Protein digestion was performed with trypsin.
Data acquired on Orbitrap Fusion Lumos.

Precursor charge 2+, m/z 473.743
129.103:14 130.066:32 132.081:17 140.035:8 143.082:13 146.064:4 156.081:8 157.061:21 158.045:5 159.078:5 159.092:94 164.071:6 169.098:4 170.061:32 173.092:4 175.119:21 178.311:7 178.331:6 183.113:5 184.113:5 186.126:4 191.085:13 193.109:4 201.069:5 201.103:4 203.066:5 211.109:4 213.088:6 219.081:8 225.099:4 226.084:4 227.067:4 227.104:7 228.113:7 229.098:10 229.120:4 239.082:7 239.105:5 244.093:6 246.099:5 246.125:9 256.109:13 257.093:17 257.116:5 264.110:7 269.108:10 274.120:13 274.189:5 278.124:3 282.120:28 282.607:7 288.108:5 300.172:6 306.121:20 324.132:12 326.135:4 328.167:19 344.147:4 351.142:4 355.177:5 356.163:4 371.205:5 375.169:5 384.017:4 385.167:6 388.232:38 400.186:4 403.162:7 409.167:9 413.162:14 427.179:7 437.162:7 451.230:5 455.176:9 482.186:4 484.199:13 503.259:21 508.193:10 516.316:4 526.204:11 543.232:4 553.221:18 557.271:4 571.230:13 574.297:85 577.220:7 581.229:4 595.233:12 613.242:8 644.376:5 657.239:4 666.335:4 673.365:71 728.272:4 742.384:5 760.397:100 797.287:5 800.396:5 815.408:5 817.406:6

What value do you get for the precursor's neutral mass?
(m/z − 1.00728) × 2 = 945.471 Da.

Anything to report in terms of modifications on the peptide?
No modification to report.

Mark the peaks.
y1 +R 175.12, y2 +V 274.19, y3 +N 388.23, y4 +D 503.26, y5 +A 574.30, y6 +V 673.37, y7 +S 760.40, b2 +WS 274.12, y3-NH3 371.21, y5-NH3 557.27, y7-H2O 742.38, b2-H2O 256.11, b3-H2O 355.18, a2 246.13, VADN internal 400.19, W immonium 159.09

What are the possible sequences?
1. WSVADNVR: very strong, 99%

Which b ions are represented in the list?
b2.

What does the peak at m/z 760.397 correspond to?
m/z 760.397 represents y7, namely the last 7 residues (SVADNVR), charge 1+.